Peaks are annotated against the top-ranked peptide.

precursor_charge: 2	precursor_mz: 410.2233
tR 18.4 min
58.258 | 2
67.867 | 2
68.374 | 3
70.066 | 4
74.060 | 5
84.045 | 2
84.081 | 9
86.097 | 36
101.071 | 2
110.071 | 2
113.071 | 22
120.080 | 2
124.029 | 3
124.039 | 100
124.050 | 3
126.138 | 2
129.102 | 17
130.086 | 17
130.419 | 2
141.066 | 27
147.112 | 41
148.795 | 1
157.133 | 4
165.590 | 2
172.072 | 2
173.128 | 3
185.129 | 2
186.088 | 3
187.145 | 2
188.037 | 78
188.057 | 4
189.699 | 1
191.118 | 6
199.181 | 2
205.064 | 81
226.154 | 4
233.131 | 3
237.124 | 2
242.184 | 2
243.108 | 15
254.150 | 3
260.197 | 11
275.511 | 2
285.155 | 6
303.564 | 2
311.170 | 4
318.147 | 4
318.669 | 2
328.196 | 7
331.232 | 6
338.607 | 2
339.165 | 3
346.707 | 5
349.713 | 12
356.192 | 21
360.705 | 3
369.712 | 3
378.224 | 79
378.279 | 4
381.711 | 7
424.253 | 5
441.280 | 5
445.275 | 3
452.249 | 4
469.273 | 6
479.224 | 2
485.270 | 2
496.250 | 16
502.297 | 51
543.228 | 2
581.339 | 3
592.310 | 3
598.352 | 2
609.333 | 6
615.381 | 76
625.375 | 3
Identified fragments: 84.08 -> K-NH3 immonium; 86.10 -> L/I immonium; 129.10 -> y1-H2O; 130.09 -> y1-NH3; 141.07 -> b2-CH4SO; 147.11 -> y1; 205.06 -> b2; 242.18 -> y2-H2O; 243.11 -> internal-GNA; 254.15 -> b3-CH4SO; 260.20 -> y2; 285.16 -> internal-LGN; 311.17 -> b4-CH4SO; 318.15 -> b3; 331.23 -> y3; 349.71 -> y7-CH4SO++; 356.19 -> internal-LGNA; 378.22 -> precursor-CH4SO++; 381.71 -> y7++; 445.28 -> y4; 485.27 -> y5-NH3; 496.25 -> b6-CH4SO; 502.30 -> y5; 543.23 -> b6-NH3; 598.35 -> y6-NH3; 609.33 -> b7-CH4SO; 615.38 -> y6
Candidate: GM[Oxidation]LGNAIK
Certainty: firm, 99%
Modifications: oxidation on M2
Chemical formula: C34H62N10O11S
Calculated monoisotopic mass: 818.4320 Da
Precursor error: +0.0 ppm
Share of listed intensity explained: 62%
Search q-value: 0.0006
Observed mass: 818.432 Da

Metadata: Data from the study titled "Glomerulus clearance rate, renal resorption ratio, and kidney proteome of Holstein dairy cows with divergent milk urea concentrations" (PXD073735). The biological source of the sample is Bos taurus. Conditions of this sample: strain: German Holstein; material: kidney cortex and medulla; medium: total mixed ration, 15% crude protein. Proteolytic enzyme: trypsin. Mass spectrometer used: Q Exactive HF.